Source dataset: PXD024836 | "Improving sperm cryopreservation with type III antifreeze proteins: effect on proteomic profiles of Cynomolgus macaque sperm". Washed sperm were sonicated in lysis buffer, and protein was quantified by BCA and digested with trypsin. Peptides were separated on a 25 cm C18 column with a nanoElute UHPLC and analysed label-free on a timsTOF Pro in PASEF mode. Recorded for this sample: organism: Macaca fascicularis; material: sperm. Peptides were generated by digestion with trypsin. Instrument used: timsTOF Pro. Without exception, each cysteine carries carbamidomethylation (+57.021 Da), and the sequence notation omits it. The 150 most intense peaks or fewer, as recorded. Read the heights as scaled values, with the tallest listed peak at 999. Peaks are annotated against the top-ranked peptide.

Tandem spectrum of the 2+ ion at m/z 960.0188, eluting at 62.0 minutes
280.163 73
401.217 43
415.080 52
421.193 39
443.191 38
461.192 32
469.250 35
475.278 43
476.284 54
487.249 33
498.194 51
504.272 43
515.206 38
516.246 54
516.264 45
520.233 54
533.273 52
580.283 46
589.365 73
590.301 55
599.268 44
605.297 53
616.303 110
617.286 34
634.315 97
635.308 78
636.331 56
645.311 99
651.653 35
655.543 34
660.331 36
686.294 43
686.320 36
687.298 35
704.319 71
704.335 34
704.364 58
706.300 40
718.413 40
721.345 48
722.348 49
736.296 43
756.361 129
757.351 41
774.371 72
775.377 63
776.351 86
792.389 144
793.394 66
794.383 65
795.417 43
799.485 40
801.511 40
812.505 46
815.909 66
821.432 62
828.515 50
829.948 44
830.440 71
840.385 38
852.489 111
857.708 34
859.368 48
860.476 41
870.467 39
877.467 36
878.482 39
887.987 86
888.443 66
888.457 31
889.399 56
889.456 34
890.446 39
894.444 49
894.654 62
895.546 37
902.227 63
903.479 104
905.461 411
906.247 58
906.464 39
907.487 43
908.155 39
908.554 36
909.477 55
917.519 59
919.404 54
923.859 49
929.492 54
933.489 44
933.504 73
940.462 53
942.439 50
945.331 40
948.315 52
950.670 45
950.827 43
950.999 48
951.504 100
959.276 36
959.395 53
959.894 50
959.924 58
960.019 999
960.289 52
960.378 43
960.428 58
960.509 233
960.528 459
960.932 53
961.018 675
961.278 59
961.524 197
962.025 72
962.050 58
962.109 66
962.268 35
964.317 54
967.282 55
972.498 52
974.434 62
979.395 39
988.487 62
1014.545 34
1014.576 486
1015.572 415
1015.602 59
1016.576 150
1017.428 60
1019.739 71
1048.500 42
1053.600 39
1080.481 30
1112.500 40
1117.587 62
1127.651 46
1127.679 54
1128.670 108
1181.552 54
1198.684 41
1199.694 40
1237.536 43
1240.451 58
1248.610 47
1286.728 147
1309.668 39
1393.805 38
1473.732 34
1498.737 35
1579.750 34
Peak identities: y5 at 475.278, y9 at 917.519, y10 +P at 1014.576, y11 +L at 1127.679, y12 +A at 1198.684, y17 2+ at 829.948, y18 2+ +F at 903.479, b5 at 533.273, b6 +T at 634.315, b7 +S at 721.345, b8 +A at 792.389, b9 +L at 905.461, y17-NH3 2+ at 821.432, b4-H2O at 401.217, b5-NH3 at 516.246, b6-H2O at 616.303, b6-NH3 at 617.286, b7-NH3 at 704.319, b8-H2O at 774.371, b9-NH3 at 888.443, a9 at 877.467, precursor-H2O 2+ at 950.999, precursor-NH3 2+ at 951.504, precursor 2+ at 960.019, b8-H2O isotope at 775.377, b8 isotope at 793.394, b9 isotope at 906.464, y10 isotope at 1015.572, y10 2nd isotope at 1016.576, y12 isotope at 1199.694
Candidate peptides:
1. IFASNTSALPISEIAAVSK, 0.90
Theoretical neutral mass: 1918.0411 Da; Backbone bonds with an ion: 9 of 18; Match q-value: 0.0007; Precursor neutral mass: 1918.023 Da; Peptide ends: one end was not made by the enzyme